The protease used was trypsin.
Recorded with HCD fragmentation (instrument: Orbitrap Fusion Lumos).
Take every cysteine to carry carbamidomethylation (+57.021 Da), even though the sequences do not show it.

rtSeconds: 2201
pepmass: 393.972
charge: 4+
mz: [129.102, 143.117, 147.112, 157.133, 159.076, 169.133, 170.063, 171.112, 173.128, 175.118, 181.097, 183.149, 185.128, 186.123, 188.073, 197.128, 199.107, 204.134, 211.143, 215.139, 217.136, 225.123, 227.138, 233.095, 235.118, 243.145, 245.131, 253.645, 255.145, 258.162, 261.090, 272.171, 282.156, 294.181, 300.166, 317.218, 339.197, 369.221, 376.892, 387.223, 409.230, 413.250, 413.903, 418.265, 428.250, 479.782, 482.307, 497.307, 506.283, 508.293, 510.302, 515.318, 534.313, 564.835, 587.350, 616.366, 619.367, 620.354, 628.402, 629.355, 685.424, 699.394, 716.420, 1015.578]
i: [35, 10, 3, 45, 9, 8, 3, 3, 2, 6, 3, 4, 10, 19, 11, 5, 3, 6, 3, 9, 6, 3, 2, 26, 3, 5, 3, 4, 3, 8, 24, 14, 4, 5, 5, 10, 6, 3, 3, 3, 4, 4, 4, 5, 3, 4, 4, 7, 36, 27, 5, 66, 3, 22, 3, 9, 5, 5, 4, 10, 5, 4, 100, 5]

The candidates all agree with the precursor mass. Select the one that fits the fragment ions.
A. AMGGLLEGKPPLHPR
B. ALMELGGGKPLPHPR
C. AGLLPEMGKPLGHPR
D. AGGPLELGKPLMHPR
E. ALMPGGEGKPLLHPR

B, peptide ALMELGGGKPLPHPR. Looking at matched b and y ions, we get 5 for A, 15 for B, 3 for C, 3 for D and 5 for E.

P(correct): 0.99
Peak assignments:
- y1 +R, 175.118
- y2 +P, 272.171
- y3 +H, 409.230
- y4 +P, 506.283
- y4++, 253.645
- y5 +L, 619.367
- y6 +P, 716.420
- y9++ +GGK, 479.782
- y10 +G, 1015.578
- y10++, 508.293
- y10+++, 339.197
- y11++ +L, 564.835
- y11+++, 376.892
- y12++ +E, 629.355
- b2 +AL, 185.128
- y2-NH3, 255.145
- y4-NH3++, 245.131
- y6-NH3, 699.394
- y12-H2O++, 620.354
- a2, 157.133
- int. LG-CO, 143.117
- int. LG, 171.112
- int. PL-CO, 183.149
- int. GK, 186.123
- int. PL, 211.143
- int. ME-CO, 233.095
- int. PH, 235.118
- int. GGK, 243.145
- int. ME, 261.090
- int. GGGK, 300.166